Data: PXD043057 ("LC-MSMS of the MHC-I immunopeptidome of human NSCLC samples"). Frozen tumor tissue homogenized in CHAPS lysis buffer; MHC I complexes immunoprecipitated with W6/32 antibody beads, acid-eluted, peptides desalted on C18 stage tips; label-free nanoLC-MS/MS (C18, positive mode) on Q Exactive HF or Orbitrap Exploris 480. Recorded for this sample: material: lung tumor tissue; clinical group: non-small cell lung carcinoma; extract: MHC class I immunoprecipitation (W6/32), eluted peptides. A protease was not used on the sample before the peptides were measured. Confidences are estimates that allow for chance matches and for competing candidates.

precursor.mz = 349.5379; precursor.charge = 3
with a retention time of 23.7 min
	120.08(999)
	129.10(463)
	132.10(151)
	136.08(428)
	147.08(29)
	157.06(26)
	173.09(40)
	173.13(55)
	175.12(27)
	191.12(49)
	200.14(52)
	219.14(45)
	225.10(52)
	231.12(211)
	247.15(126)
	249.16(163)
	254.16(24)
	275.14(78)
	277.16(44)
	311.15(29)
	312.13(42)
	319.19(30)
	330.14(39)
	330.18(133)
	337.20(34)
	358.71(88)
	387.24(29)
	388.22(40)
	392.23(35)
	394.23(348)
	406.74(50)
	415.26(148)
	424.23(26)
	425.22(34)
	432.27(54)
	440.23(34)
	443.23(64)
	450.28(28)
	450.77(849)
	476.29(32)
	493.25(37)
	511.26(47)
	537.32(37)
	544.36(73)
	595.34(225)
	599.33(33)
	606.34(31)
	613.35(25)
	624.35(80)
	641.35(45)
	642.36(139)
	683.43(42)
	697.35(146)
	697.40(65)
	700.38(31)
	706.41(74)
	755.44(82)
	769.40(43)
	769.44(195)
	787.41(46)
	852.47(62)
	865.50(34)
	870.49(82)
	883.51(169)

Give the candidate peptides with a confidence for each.
KYLAKHSSI (prob. 99%)

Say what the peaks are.
132.10 y1
136.08 Imm-Y
219.14 y2
275.14 b2-NH3
277.16 y5-H2O^2+
387.24 b3-H2O
388.22 b3-NH3
425.22 y4-H2O
443.23 y4
476.29 b4
624.35 y6-H2O
642.36 y6
755.44 y7

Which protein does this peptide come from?
55 kDa erythrocyte membrane protein (MPP1, Q00013), residues 254 to 262.

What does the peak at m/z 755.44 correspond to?
m/z 755.44 = y7; the last 7 residues (LAKHSSI), charge 1+.

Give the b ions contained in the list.
b4.

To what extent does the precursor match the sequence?
The theoretical value, m/z 349.5380, yields a relative error of -0.2 ppm.